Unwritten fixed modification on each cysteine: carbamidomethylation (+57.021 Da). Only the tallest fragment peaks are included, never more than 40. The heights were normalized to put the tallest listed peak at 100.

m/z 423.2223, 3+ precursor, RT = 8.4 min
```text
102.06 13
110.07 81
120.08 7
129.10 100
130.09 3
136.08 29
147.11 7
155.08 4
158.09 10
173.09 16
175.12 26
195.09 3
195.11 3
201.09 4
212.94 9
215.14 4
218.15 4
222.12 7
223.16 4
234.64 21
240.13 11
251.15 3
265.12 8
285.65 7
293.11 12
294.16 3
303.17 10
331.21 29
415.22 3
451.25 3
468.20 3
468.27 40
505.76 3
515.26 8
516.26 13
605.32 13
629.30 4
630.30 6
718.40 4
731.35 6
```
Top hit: EKYELHHGVR [99%]
Modifications: none; Theoretical neutral mass: 1266.6469 Da; Share of listed intensity explained: 61%; Cleavages seen: 6 of 9; Order not fixed by the main ion series: E1-K2, Y3-E4, G8-V9
Explained peaks:
mz,ion
102.06,a1
110.07,H immonium
136.08,Y immonium
158.09,y1-NH3
175.12,y1
195.09,HG internal
223.16,LH-CO internal
234.64,y4(2+)
240.13,b2-H2O
251.15,LH internal
265.12,YE-CO internal
293.11,YE internal
294.16,HGV internal
303.17,y5(2+)
331.21,y3
415.22,y7-H2O(2+)
451.25,y4-NH3
468.27,y4
505.76,y8(2+)
605.32,y5
718.40,y6

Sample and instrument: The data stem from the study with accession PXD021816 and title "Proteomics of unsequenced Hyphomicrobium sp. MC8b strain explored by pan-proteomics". The origin of the sample is Hyphomicrobium sp. MC8b. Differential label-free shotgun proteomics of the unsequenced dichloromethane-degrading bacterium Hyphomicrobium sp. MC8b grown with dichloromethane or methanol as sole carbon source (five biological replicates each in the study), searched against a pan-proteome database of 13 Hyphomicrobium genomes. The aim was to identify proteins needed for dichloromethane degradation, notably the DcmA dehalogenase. The sample: strain: MC8b; material: cells; medium: mineral minimal medium; time: exponential phase; genome: PRJEB40967. Digested with trypsin. For these measurements the instrument was Q Exactive HF.